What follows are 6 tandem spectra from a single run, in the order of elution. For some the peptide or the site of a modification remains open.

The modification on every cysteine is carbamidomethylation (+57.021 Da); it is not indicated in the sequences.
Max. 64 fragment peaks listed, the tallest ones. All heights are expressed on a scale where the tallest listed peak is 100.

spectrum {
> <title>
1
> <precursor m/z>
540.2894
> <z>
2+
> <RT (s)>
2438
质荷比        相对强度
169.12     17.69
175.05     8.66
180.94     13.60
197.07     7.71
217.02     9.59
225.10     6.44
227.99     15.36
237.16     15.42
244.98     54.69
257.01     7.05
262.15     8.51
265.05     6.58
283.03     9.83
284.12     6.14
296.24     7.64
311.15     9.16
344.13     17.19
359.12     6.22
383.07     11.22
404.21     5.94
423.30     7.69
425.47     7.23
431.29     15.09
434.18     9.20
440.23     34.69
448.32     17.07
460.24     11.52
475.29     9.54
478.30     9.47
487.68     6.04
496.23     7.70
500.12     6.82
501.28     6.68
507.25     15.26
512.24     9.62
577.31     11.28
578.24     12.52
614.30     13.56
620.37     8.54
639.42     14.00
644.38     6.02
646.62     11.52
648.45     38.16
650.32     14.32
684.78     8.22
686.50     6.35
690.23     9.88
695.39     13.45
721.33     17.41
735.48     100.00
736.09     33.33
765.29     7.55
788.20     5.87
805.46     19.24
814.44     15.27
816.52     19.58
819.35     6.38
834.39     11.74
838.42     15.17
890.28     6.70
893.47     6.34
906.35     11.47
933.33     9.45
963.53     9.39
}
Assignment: no confident match

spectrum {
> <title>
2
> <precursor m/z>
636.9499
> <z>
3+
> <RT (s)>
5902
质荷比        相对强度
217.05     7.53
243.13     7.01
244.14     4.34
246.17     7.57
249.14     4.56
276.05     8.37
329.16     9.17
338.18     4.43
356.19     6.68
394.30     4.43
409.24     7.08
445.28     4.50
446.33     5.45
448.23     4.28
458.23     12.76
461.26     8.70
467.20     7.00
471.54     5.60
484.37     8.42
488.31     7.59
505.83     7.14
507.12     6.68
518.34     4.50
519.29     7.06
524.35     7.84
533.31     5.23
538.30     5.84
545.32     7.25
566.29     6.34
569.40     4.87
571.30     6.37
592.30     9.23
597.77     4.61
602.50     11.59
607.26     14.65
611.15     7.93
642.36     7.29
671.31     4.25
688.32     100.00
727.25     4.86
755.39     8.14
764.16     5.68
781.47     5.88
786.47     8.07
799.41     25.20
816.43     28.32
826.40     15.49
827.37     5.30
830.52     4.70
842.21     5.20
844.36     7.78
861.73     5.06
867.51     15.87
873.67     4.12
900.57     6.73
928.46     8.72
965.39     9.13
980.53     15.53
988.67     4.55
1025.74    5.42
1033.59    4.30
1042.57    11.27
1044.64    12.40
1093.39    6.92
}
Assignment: no confident match

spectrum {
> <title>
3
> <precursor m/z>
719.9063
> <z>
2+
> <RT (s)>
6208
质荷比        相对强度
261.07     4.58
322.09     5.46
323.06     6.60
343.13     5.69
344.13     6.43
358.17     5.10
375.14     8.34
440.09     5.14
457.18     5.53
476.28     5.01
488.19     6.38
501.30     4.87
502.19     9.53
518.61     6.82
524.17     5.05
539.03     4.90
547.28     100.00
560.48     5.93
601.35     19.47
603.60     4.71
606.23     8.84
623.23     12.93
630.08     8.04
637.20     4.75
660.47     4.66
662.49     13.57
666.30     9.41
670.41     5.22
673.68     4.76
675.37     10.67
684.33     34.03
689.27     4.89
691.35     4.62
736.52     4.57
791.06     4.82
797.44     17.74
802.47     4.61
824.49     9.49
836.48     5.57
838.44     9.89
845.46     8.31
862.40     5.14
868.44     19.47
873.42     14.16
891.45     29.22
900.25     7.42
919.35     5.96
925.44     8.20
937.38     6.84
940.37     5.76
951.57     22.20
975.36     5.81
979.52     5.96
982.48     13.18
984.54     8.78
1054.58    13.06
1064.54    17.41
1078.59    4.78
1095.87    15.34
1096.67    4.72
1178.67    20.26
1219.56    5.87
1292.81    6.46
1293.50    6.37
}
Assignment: DIRPENILINNK (98%)
Order taken from the database: I2-R3, P4-I7
Fragment assignments: 261.07 is y2; 358.17 is y3-NH3; 375.14 is y3; 488.19 is y4; 601.35 is y5; 662.49 is y11++; 838.44 is b7; 951.57 is b8; 1054.58 is y9; 1064.54 is b9; 1178.67 is b10; 1292.81 is b11

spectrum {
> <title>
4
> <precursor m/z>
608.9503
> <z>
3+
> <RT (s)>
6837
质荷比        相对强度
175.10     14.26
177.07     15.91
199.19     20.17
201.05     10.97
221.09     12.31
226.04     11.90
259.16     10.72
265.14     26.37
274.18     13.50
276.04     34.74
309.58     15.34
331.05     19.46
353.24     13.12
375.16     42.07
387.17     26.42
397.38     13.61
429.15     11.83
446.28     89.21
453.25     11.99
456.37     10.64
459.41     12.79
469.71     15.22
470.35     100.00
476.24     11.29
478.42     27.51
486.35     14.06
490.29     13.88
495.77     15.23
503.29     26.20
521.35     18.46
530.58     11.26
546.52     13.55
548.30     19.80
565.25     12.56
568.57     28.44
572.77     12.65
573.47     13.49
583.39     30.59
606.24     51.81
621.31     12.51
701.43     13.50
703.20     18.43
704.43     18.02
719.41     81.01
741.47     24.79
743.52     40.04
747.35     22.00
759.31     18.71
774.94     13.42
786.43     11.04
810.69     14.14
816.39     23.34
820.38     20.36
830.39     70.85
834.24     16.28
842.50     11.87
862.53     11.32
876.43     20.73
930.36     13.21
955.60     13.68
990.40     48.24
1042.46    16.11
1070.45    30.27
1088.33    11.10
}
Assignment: EYCHMLNGTLCAVTR (99%)
Order taken from the database: E1-L6, N7-G8
Fragment assignments: 175.10 is y1; 265.14 is a2; 276.04 is y2; 375.16 is y3; 429.15 is y4-NH3; 446.28 is y4; 503.29 is b8++; 606.24 is y5; 703.20 is b5-H2O; 719.41 is y6; 820.38 is y7; 834.24 is b6; 1088.33 is b9-H2O

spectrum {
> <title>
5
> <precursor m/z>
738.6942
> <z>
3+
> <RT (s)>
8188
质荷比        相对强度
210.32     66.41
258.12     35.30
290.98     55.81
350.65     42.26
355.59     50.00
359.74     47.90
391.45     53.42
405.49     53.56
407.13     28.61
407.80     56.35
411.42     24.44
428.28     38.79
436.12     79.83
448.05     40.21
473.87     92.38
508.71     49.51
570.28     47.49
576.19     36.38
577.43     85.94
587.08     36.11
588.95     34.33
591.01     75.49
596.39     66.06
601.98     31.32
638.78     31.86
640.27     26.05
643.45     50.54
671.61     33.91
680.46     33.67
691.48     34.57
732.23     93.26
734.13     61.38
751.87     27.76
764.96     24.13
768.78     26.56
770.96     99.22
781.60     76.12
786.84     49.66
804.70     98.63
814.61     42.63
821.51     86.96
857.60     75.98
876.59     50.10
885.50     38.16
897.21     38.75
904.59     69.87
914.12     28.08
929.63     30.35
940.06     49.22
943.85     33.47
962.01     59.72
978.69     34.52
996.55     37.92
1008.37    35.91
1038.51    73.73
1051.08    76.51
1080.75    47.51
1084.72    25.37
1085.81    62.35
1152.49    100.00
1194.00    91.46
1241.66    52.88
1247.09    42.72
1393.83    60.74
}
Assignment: none found

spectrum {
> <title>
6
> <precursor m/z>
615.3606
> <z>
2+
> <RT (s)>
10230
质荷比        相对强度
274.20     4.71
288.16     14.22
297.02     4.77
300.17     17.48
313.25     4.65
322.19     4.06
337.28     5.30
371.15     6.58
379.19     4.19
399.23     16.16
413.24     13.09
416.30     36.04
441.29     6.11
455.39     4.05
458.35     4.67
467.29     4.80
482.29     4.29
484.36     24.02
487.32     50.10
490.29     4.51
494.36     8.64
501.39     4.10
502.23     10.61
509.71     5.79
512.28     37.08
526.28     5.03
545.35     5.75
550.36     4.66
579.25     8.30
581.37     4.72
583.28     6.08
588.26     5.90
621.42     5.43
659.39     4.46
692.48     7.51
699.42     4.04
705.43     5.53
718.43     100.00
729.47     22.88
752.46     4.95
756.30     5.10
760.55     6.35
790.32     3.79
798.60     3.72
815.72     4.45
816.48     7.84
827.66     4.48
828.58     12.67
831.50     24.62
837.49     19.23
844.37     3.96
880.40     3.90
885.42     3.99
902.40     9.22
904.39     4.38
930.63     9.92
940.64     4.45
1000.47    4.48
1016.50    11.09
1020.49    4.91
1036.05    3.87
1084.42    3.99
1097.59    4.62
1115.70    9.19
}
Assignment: VAEVLPWIFR (80%); alternatively other (20%)
Fragment assignments: 300.17 is b3; 322.19 is y2; 371.15 is a4; 399.23 is b4; 416.30 is y6++; 484.36 is a5; 494.36 is b5-H2O; 512.28 is b5; 581.37 is a6; 621.42 is y4; 718.43 is y5; 831.50 is y6; 930.63 is y7

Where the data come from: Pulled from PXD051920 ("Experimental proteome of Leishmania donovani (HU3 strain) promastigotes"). organism=Leishmania donovani. Conditions of this sample: strain: HU3; material: promastigote cells; time: mid-logarithmic growth phase; medium: RPMI with 10% fetal bovine serum and hemin. Peptides were generated by digestion with trypsin. The experiment used LTQ Orbitrap Velos as its mass spectrometer. Fragment tolerance: 0.5 m/z.